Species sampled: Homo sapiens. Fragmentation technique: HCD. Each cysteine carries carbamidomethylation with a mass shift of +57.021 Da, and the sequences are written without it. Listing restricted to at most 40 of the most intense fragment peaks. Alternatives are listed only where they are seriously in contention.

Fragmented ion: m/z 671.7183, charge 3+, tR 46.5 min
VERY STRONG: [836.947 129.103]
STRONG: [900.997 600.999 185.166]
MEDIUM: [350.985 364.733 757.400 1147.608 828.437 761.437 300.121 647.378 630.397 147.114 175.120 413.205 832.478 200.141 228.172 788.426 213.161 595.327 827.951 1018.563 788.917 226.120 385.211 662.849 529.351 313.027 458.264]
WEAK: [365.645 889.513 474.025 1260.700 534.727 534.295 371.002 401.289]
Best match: LVKPSDLLEENKINSSVK, 0.99
Chemical formula: C88H153N23O30 | Share of listed intensity explained: 69% | Neutral mass: 2012.133 Da | Residues whose order the peaks leave open: L1-V2, S5-L7, N11-K12, N14-V17
Annotation: {"129.103": "y1-H2O", "147.114": "y1", "185.166": "a2", "213.161": "b2", "228.172": "y2-H2O", "300.121": "int(PSD)", "413.205": "int(PSDL)", "534.295": "y5", "600.999": "y16+++", "647.378": "y6", "788.426": "y14++", "827.951": "y15-H2O++", "828.437": "y15-NH3++", "836.947": "y15++", "889.513": "y8", "900.997": "y16++", "1018.563": "y9", "1147.608": "y10", "1260.700": "y11"}